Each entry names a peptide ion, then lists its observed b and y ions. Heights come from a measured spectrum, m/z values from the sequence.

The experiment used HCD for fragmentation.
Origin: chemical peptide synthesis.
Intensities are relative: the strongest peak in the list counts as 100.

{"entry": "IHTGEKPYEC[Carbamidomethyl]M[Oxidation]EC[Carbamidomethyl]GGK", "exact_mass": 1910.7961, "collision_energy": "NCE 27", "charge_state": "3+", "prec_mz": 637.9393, "mzs": [147.113, 204.134, 251.150, 261.156, 352.198, 382.208, 421.186, 429.151, 463.740, 528.261, 538.262, 550.229, 608.277, 623.730, 666.357, 687.778, 697.264, 746.316, 752.299, 780.810, 831.334, 857.295, 883.353, 899.863, 986.338, 1149.401, 1246.454], "intensities": [1, 2, 55, 3, 8, 1, 3, 1, 1, 1, 1, 2, 1, 6, 1, 4, 2, 1, 1, 17, 100, 4, 2, 3, 3, 1, 8], "ion": ["y1", "y2", "b2", "y3", "b3", "b7^2", "y4", "y7^2", "b8^2", "b9^2", "b5", "y5", "b10^2", "y10^2", "b6", "y11^2", "y6", "b12^2", "y12^2", "y13^2", "y14^2", "y7", "b15^2", "y15^2", "y8", "y9", "y10"]}

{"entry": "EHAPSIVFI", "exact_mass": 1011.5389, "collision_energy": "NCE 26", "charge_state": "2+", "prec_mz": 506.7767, "mzs": [132.102, 279.170, 338.146, 635.315, 734.383, 881.452], "intensities": [45, 96, 21, 40, 100, 34], "ion": ["y1", "y2", "b3", "b6", "b7", "b8"]}

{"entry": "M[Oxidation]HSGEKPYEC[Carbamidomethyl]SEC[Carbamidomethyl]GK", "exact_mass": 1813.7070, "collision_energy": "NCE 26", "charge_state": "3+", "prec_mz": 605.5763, "mzs": [147.113, 204.134, 285.102, 364.165, 473.708, 558.198, 565.218, 686.293, 722.298, 740.270, 765.814, 834.343, 869.313, 1129.429], "intensities": [10, 12, 39, 17, 7, 6, 21, 8, 18, 13, 100, 25, 25, 17], "ion": ["y1", "y2", "b2", "y3", "b8^2", "b5", "y9^2", "b6", "y12^2", "y6", "y13^2", "y14^2", "y7", "y9"]}

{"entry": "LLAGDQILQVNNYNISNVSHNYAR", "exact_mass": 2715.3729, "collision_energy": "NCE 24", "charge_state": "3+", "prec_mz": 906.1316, "mzs": [175.119, 227.175, 246.156, 298.213, 330.664, 355.234, 374.180, 409.219, 423.714, 470.261, 480.736, 523.262, 524.252, 580.794, 598.320, 637.815, 660.321, 711.404, 719.347, 747.353, 776.369, 824.488, 833.390, 846.422, 882.924, 946.954, 952.546, 960.465, 1003.496, 1047.497, 1051.615, 1060.038, 1124.067, 1160.581, 1165.658, 1181.580, 1210.091, 1245.610, 1274.624, 1279.700, 1302.152, 1437.687, 1442.764, 1551.730, 1556.807, 1665.773, 1669.891, 1764.841, 1892.900], "intensities": [3, 39, 2, 10, 1, 4, 2, 2, 1, 10, 1, 5, 5, 1, 21, 3, 5, 24, 5, 15, 7, 8, 41, 4, 41, 53, 6, 5, 100, 15, 5, 31, 13, 3, 1, 9, 29, 45, 6, 1, 2, 2, 1, 1, 1, 3, 1, 1, 1], "ion": ["y1", "b2", "y2", "b3", "y5^2", "b4", "y6^2", "y3", "y7^2", "b5", "y8^2", "y4", "y9^2", "y10^2", "b6", "y11^2", "y5", "b7", "y12^2", "y6", "y13^2", "b8", "y14^2", "y7", "y15^2", "y16^2", "b9", "y8", "y17^2", "y9", "b10", "y18^2", "y19^2", "y10", "b11", "y20^2", "y21^2", "y22^2", "y11", "b12", "y23^2", "y12", "b13", "y13", "b14", "y14", "b15", "y15", "y16"]}

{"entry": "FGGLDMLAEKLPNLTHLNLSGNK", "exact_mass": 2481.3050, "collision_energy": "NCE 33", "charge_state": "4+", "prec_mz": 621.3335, "mzs": [147.113, 205.097, 261.156, 262.119, 318.177, 375.203, 405.209, 436.574, 441.743, 474.268, 490.230, 492.267, 516.967, 518.293, 548.809, 583.660, 605.831, 621.355, 632.336, 636.836, 654.357, 665.035, 703.377, 710.899, 734.354, 741.072, 745.420, 760.079, 774.946, 779.086, 779.407, 839.468, 874.986, 882.479, 931.528, 934.434, 983.527, 997.049, 1054.562, 1096.611, 1210.654, 1307.707, 1420.791], "intensities": [15, 54, 6, 35, 10, 3, 13, 4, 20, 2, 7, 16, 3, 7, 5, 7, 4, 37, 24, 2, 71, 16, 44, 25, 4, 13, 27, 39, 21, 79, 100, 20, 48, 23, 19, 3, 19, 5, 8, 6, 3, 26, 4], "ion": ["y1", "b2", "y2", "b3", "y3", "b4", "y4", "y12^3", "y8^2", "y13^3", "b5", "y9^2", "y14^3", "y5", "y10^2", "y16^3", "y11^2", "y17^3", "y6", "b12^2", "y12^2", "y18^3", "y19^3", "y13^2", "b7", "y20^3", "y7", "y21^3", "y14^2", "y22^3", "b22^3", "y15^2", "y16^2", "y8", "y17^2", "b9", "y9", "y18^2", "y19^2", "y10", "y11", "y12", "y13"]}

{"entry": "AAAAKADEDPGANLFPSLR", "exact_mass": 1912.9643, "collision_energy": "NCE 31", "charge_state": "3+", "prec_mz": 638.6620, "mzs": [143.081, 175.119, 214.119, 236.648, 285.156, 288.203, 300.161, 310.182, 375.235, 413.251, 459.264, 470.722, 472.288, 499.233, 534.751, 536.301, 591.773, 599.315, 619.356, 648.315, 728.357, 732.440, 843.384, 846.483, 886.452, 997.458, 1068.496, 1182.539], "intensities": [17, 19, 12, 8, 8, 20, 5, 3, 6, 3, 3, 8, 100, 19, 12, 15, 10, 5, 83, 13, 8, 22, 45, 31, 5, 11, 7, 6], "ion": ["b2", "y1", "b3", "y4^2", "b4", "y2", "b7^2", "y5^2", "y3", "b5", "y8^2", "b10^2", "y4", "b11^2", "b12^2", "y10^2", "b13^2", "b7", "y5", "b14^2", "b8", "y6", "b9", "y7", "y17^2", "b11", "b12", "b13"]}

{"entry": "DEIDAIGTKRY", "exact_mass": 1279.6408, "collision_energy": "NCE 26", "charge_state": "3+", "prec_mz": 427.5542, "mzs": [182.081, 245.077, 312.677, 338.182, 369.219, 404.737, 462.251, 466.277, 518.793, 567.325, 583.314, 624.346, 737.430, 808.468, 923.495], "intensities": [3, 25, 6, 1, 8, 18, 70, 1, 100, 2, 6, 24, 5, 4, 4], "ion": ["y1", "b2", "y5^2", "y2", "y6^2", "y7^2", "y8^2", "y3", "y9^2", "y4", "y10^2", "y5", "y6", "y7", "y8"]}

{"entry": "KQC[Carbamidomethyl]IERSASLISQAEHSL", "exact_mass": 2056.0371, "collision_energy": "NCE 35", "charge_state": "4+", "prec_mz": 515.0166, "mzs": [110.071, 132.102, 219.134, 356.193, 485.235, 487.248, 530.764, 556.273, 578.304, 587.306, 643.848, 687.364, 751.393, 771.363, 1060.520, 1173.604], "intensities": [60, 80, 9, 21, 9, 6, 64, 31, 22, 100, 13, 5, 6, 27, 8, 4], "ion": ["immonium H", "y1", "y2", "y3", "y4", "b8^2", "b9^2", "y5", "y11^2", "b10^2", "b11^2", "b12^2", "b13^2", "y7", "b9", "b10"]}

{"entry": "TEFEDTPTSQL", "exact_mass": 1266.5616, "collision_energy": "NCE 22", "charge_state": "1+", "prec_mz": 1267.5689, "mzs": [545.293, 646.341, 723.283, 890.410, 921.384, 1008.416, 1037.479, 1136.474], "intensities": [100, 10, 19, 3, 9, 15, 12, 20], "ion": ["y5", "y6", "b6", "y8", "b8", "b9", "y9", "b10"]}